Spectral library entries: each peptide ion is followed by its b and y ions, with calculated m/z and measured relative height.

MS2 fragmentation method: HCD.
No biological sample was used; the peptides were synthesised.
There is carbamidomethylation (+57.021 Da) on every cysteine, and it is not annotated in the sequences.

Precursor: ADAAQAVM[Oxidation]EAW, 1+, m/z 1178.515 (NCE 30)
187.0713:9 <b2+>
205.0972:11 <y1+>
258.1085:42 <b3+>
276.1343:8 <y2+>
329.1456:39 <b4+>
457.2041:53 <b5+>
528.2413:100 <b6+>
552.2123:19 <y4+>
627.3097:43 <b7+>
774.3451:19 <b8+>
903.3876:15 <b9+>
974.4247:7 <b10+>
992.4506:10 <y9+>

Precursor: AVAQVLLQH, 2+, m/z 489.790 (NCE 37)
156.0768:100 <y1+>
171.1128:31 <b2+>
242.1499:9 <b3+>
284.1353:12 <y2+>
370.2085:3 <b4+>
397.2194:14 <y3+>
510.3035:16 <y4+>
582.3610:2 <b6+>
609.3719:14 <y5+>
737.4304:1 <y6+>
808.4676:7 <y7+>

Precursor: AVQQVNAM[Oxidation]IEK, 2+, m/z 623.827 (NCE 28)
147.1128:17 <y1+>
171.1128:43 <b2+>
276.1554:14 <y2+>
299.1714:40 <b3+>
389.2395:16 <y3+>
410.7153:6 <y7++>
427.2299:21 <b4+>
474.7446:1 <y8++>
526.2984:10 <b5+>
536.2748:19 <y4+>
538.7739:22 <y9++>
588.3081:4 <y10++>
607.3120:29 <y5+>
640.3413:3 <b6+>
711.3784:3 <b7+>
721.3549:100 <y6+>
820.4233:74 <y7+>
858.4138:1 <b8+>
948.4819:68 <y8+>
1076.5405:32 <y9+>

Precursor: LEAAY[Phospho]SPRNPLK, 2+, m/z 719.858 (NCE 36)
147.1128:21 <y1+>
243.1339:100 <b2+>
260.1969:4 <y2+>
314.1711:40 <b3+>
357.2496:17 <y3+>
362.7269:1 <y6++>
385.2082:5 <b4+>
406.2429:2 <y7++>
471.2926:7 <y4+>
527.7577:9 <y8++>
541.7369:1 <b9++>
563.2762:23 <y9++>
598.7948:35 <y10++>
627.3937:4 <y5+>
628.2378:1 <b5+>
663.3161:7 <y11++>
724.4464:43 <y6+>
811.4785:48 <y7+>
812.3226:5 <b7+>
968.4237:3 <b8+>
1054.5082:35 <y8+>
1082.4667:16 <b9+>
1125.5453:31 <y9+>
1196.5824:43 <y10+>
1292.6035:2 <b11+>
1325.6250:3 <y11+>

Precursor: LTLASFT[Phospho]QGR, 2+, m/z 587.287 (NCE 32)
175.1190:25 <y1+>
215.1390:100 <b2+>
328.2231:11 <b3+>
360.1990:35 <y3+>
423.6789:8 <y7++>
688.2814:12 <y5+>
775.3134:68 <y6+>
846.3506:79 <y7+>
959.4346:44 <y8+>
1060.4823:19 <y9+>

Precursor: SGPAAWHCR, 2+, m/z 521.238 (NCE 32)
145.0608:5 <b2+>
175.1190:9 <y1+>
242.1135:26 <b3+>
313.1506:13 <b4+>
329.6476:2 <y4++>
335.1496:19 <y2+>
365.1661:11 <y5++>
384.1878:13 <b5+>
400.6847:11 <y6++>
449.2111:100 <y7++>
472.2085:45 <y3+>
477.7218:32 <y8++>
570.2671:2 <b6+>
658.2878:80 <y4+>
707.3260:2 <b7+>
729.3250:79 <y5+>
800.3621:47 <y6+>
897.4148:12 <y7+>
954.4363:2 <y8+>

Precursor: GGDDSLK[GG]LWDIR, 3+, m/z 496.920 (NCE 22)
115.0502:8 <b2+>
175.1190:4 <y1+>
230.0771:7 <b3+>
288.2030:32 <y2+>
295.1583:18 <y4++>
345.1041:7 <b4+>
351.7003:17 <y5++>
394.1827:18 <b7++>
403.2299:49 <y3+>
432.1361:5 <b5+>
450.7247:8 <b8++>
472.7693:22 <y6++>
529.3113:7 <y7++>
543.7643:7 <b9++>
545.2202:13 <b6+>
572.8273:10 <y8++>
589.3093:100 <y4+>
601.2778:2 <b10++>
630.3408:10 <y9++>
687.8542:23 <y10++>
702.3933:50 <y5+>
787.3581:49 <b7+>
900.4421:27 <b8+>
944.5312:2 <y6+>

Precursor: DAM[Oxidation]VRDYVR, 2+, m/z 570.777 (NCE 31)
175.1190:69 <y1+>
187.0713:13 <b2+>
274.1874:6 <y2+>
334.1067:10 <b3+>
354.6930:4 <y5++>
404.2272:12 <y6++>
434.1869:1 <b7++>
437.2507:88 <y3+>
477.7449:4 <y7++>
513.2635:100 <y8++>
552.2776:21 <y4+>
589.2762:6 <b5+>
704.3032:35 <b6+>
867.3665:13 <b7+>
966.4349:24 <b8+>

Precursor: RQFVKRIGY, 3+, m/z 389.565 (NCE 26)
182.0812:20 <y1+>
239.1026:8 <y2+>
285.1670:39 <b2+>
318.6950:10 <y5++>
352.1867:2 <y3+>
368.2292:8 <y6++>
408.2536:23 <b6++>
432.2354:77 <b3+>
441.7634:3 <y7++>
464.7956:4 <b7++>
493.3063:27 <b8++>
505.7927:2 <y8++>
508.2878:27 <y4+>
531.3038:19 <b4+>
636.3828:100 <y5+>
735.4512:14 <y6+>
882.5196:4 <y7+>